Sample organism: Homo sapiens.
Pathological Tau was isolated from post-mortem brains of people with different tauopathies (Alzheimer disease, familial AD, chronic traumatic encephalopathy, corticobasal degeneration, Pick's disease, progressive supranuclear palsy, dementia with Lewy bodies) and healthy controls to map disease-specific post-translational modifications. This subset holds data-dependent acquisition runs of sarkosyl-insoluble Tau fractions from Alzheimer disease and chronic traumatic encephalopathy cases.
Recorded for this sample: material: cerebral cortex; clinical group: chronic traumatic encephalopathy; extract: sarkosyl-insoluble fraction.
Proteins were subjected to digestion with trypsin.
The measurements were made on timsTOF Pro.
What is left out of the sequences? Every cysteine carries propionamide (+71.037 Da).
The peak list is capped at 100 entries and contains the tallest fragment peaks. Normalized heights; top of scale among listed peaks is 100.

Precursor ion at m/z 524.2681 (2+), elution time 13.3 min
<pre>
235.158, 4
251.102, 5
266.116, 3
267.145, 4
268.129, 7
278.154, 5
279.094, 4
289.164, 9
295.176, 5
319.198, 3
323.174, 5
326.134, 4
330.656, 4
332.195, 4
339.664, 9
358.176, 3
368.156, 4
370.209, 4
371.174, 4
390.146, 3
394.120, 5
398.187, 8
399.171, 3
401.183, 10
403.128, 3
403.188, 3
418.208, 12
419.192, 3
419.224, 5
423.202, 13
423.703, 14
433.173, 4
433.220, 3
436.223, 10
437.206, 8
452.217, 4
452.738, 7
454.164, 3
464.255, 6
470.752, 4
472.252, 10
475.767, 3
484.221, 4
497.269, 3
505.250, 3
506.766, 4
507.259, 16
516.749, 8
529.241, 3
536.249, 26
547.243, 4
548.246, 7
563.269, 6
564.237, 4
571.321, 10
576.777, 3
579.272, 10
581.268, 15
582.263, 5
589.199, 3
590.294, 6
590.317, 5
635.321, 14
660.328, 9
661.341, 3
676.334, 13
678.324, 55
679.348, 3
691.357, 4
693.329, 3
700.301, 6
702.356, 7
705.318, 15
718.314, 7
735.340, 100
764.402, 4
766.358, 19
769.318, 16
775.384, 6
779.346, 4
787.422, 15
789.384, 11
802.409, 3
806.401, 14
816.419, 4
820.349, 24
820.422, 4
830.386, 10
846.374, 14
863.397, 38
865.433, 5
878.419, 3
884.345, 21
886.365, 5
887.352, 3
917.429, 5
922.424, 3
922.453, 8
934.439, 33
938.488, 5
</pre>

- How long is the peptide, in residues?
  It contains 9 residues.

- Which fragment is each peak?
  289.16 y2 +NR, 418.21 y3 +E, 581.27 y4 +Y, 678.32 y5 +P, 339.66 y5++, 735.34 y6 +G, 863.40 y7 +Q, 934.44 y8 +A, 370.21 b4, 401.18 y3-NH3, 564.24 y4-NH3, 330.66 y5-H2O++, 718.31 y6-NH3, 846.37 y7-NH3, 423.20 y7-H2O++, 917.43 y8-NH3, 295.18 b3-H2O, 423.70 y7-H2O++ M+1

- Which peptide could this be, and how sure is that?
  IAQGPYENR
Est. probability: 99%
Not ruled out: none close

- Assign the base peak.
  At m/z 735.340: y6, corresponding to the last 6 residues (GPYENR), charge 1+.

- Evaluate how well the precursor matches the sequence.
  Since the calculated m/z is 524.2645, the error works out to +6.8 ppm.